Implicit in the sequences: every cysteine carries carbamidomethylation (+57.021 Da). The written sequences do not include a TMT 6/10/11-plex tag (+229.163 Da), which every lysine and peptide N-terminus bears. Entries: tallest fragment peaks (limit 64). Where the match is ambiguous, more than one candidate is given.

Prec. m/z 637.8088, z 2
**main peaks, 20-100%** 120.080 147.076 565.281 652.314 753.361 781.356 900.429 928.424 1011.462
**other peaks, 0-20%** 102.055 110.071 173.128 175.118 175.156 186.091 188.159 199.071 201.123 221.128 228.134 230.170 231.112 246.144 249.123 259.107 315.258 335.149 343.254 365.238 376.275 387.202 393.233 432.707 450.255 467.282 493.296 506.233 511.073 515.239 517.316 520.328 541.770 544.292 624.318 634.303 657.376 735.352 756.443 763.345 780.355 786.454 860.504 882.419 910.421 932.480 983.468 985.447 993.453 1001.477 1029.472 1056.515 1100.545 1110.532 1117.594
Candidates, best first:
  YGDSEFTVQ, confident
Precursor error: +0.1 ppm
Bonds covered: 8 of 8
Protein: Heterogeneous nuclear ribonucleoprotein F (Hnrnpf, Q9Z2X1)
Position in protein: 276-284
Observed mass: 1273.603 Da
Order not fixed by the main ion series: none
Peak assignments: 102.055 (imm E), 120.080 (imm F), 147.076 (y1+), 173.128 (internal TV-CO), 201.123 (internal TV), 221.128 (internal FT-CO), 228.134 (y2-H2O+), 230.170 (whole tag), 231.112 (internal FT-H2O), 246.144 (y2+), 249.123 (internal FT), 365.238 (a1+), 393.233 (b1+), 450.255 (b2+), 565.281 (b3+), 624.318 (a4+), 634.303 (b4-H2O+), 652.314 (b4+), 753.361 (a5+), 763.345 (b5-H2O+), 781.356 (b5+), 900.429 (a6+), 910.421 (b6-H2O+), 928.424 (b6+), 1001.477 (a7+), 1011.462 (b7-H2O+), 1029.472 (b7+), 1110.532 (b8-H2O+)

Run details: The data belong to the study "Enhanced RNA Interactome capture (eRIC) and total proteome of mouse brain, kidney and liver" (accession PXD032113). Taxon: Mus musculus. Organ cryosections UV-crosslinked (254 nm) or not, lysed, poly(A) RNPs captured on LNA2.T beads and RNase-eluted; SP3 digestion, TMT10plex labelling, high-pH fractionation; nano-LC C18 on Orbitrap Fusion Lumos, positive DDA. The sample: strain: C57BL/6J; genotype: wild type. Peptides were produced with trypsin as the protease. The mass spectrometer was Orbitrap Fusion Lumos.